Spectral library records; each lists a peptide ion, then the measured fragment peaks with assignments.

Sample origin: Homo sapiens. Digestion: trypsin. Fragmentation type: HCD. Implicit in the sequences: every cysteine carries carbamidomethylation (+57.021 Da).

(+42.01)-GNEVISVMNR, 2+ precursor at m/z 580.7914
- (120.0811 0.19)
- (129.1026 0.21)
- (130.0872 0.11)
- (136.0761 0.17)
- (141.1027 0.07)
- (143.0455 0.12)
- (147.1133 0.19)
- (157.0615 0.10)
- (157.1339 0.12)
- (158.0930 0.11) "y1-NH3"
- (167.0455 0.19)
- (175.1195 0.37) "y1"
- (183.1501 0.09)
- (184.0722 0.37)
- (185.0563 0.21)
- (185.1289 0.10)
- (201.1237 0.15)
- (202.0825 0.37)
- (212.0670 0.17)
- (213.0516 0.15)
- (214.0824 0.42) "b2"
- (226.0829 0.28)
- (230.0777 1.00)
- (238.1192 0.10)
- (242.1503 0.12)
- (244.0932 0.67)
- (270.1455 0.31)
- (272.1359 0.13) "y2-NH3"
- (278.1540 0.18)
- (280.1295 0.09)
- (284.1246 0.24)
- (289.1626 0.10) "y2"
- (297.1573 0.07)
- (298.1400 0.16)
- (299.1729 0.08)
- (303.2144 0.28)
- (308.1245 0.13)
- (315.1305 0.10) "a3"
- (325.1514 0.16) "internal NEV-H2O"
- (326.0990 0.42) "b3-NH3"
- (326.1358 0.21)
- (343.1250 0.84) "b3"
- (343.1625 0.54) "internal NEV"
- (357.1773 0.35)
- (391.2377 0.13)
- (397.1707 0.12)
- (414.1991 0.12) "a4"
- (417.2142 0.08)
- (420.2047 0.17) "y3"
- (428.2148 0.29)
- (442.1936 0.17) "b4"
- (475.2422 0.10)
- (519.2716 0.12) "y4"
- (541.3013 0.09)
- (606.3035 0.50) "y5"
- (622.3085 0.18)
- (631.3519 0.16)
- (634.3250 0.22)
- (719.3876 0.67) "y6"
- (744.4370 0.10)
- (747.4115 0.31)
- (790.4013 0.13)
- (818.4498 0.64) "y7"
- (931.5288 0.10)
Conf.: firm, 99%

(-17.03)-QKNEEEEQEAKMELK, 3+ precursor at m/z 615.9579
- (129.1029 1.00) "y1-H2O"
- (130.0868 0.27) "y1-NH3"
- (147.1134 0.44) "y1"
- (183.1136 0.21)
- (200.1397 0.14)
- (201.1244 0.21)
- (211.1086 0.23)
- (222.1246 0.17) "b2-H2O"
- (226.0831 0.13)
- (228.1351 0.46)
- (229.1191 0.49)
- (234.1458 0.64)
- (240.1351 0.53) "b2"
- (241.0821 0.11)
- (243.1093 0.16)
- (244.0937 0.19)
- (260.1979 0.65) "y2"
- (333.2151 0.23)
- (337.1508 0.13) "b3-NH3"
- (339.1678 0.13)
- (342.2041 0.22)
- (354.1786 0.16) "b3"
- (355.1253 0.17)
- (360.2090 0.13) "y6++"
- (404.2512 0.32)
- (474.2398 0.15)
- (480.2546 0.16)
- (483.2199 0.18) "b4"
- (493.2532 0.33)
- (502.2602 0.12)
- (519.2795 0.46)
- (541.7634 0.15)
- (542.2599 0.18)
- (550.7642 0.11)
- (559.2814 0.16)
- (589.2699 0.13)
- (594.2563 0.13) "b5-H2O"
- (607.3118 0.16)
- (609.9559 0.21) "p-H2O+++"
- (610.2867 0.32) "p-NH3+++"
- (612.2688 0.13) "b5"
- (617.8026 0.16) "y10++"
- (632.3645 0.44)
- (648.3774 0.21) "y5"
- (682.3278 0.20) "y11++"
- (704.3002 0.23)
- (705.2919 0.13)
- (719.4158 0.34) "y6"
- (737.8418 0.11) "y12-H2O++"
- (741.3036 0.13) "b6"
- (743.4034 0.13)
- (746.8456 0.18) "y12++"
- (760.4235 0.35)
- (775.3348 0.53)
- (793.8431 0.13) "b13++"
- (803.8712 0.32) "y13++"
- (848.4568 0.24) "y7"
- (875.4490 0.82)
- (888.4242 0.33)
- (986.4818 0.31)
- (1001.5021 0.20)
- (1003.5098 0.62)
- (1117.5480 0.17)
- (1128.5183 0.16)
Conf.: firm, 99%

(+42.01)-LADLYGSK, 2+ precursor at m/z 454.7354
- (102.0537 0.02)
- (107.2806 0.02)
- (107.4585 0.02)
- (110.0703 0.09)
- (112.0859 0.03)
- (112.4510 0.02)
- (120.0795 0.14)
- (126.4204 0.02)
- (128.1060 1.00) "a1"
- (129.1015 0.06) "y1-H2O"
- (130.0849 0.04) "y1-NH3"
- (135.5734 0.02)
- (136.0743 0.12) "Imm-Y"
- (136.2445 0.02)
- (139.0530 0.02)
- (147.1122 0.08) "y1"
- (147.7630 0.02)
- (148.3486 0.02)
- (153.1382 0.05)
- (157.9712 0.02)
- (160.7788 0.02)
- (160.8298 0.02)
- (174.4813 0.03)
- (184.2066 0.02)
- (199.1424 0.14) "a2"
- (201.1225 0.03)
- (209.1286 0.04) "b2-H2O"
- (213.0058 0.02)
- (219.1117 0.04)
- (227.1398 0.02) "b2"
- (234.1442 0.10) "y2"
- (267.0401 0.03)
- (267.6717 0.02)
- (288.6936 0.03)
- (291.1643 0.17) "y3"
- (300.1567 0.03) "internal ADL"
- (305.7978 0.02)
- (311.7857 0.02)
- (314.5103 0.02)
- (342.1618 0.09) "b3"
- (348.0742 0.02)
- (399.2070 0.03)
- (486.0244 0.02)
- (567.3160 0.07) "y5"
- (576.4665 0.02)
- (600.6279 0.03)
- (654.3826 0.03)
- (682.3376 0.30) "y6"
- (737.0626 0.02)
- (753.3743 0.36) "y7"
Conf.: good, 90%

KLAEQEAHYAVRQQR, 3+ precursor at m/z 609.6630
- (129.1035 0.34)
- (129.1110 0.02)
- (175.1206 0.04) "y1"
- (185.9001 0.03)
- (197.1672 0.03)
- (225.1618 0.03) "b2-NH3"
- (239.0974 0.10)
- (285.0115 0.02)
- (299.0648 0.04)
- (355.0719 0.41)
- (441.6461 0.03)
- (496.9857 0.03)
- (564.8093 0.18) "y9++"
- (587.7771 0.04)
- (596.3121 0.04)
- (596.5146 0.04)
- (603.9905 0.28) "p-NH3+++"
- (629.3293 0.06) "y10++"
- (629.8345 0.06) "y10++ isotope"
- (685.3549 0.03)
- (693.3621 0.30) "y11++"
- (748.8853 0.05)
- (757.8870 0.16) "y12++"
- (758.3930 0.19) "y12++ isotope"
- (784.8894 0.11) "y13-NH3++"
- (793.4009 1.00) "y13++"
- (800.4735 0.04)
- (819.9231 0.04)
- (841.4471 0.04)
- (841.9355 0.04)
- (849.9434 0.54) "y14++"
- (851.9368 0.04)
Conf.: firm, 99%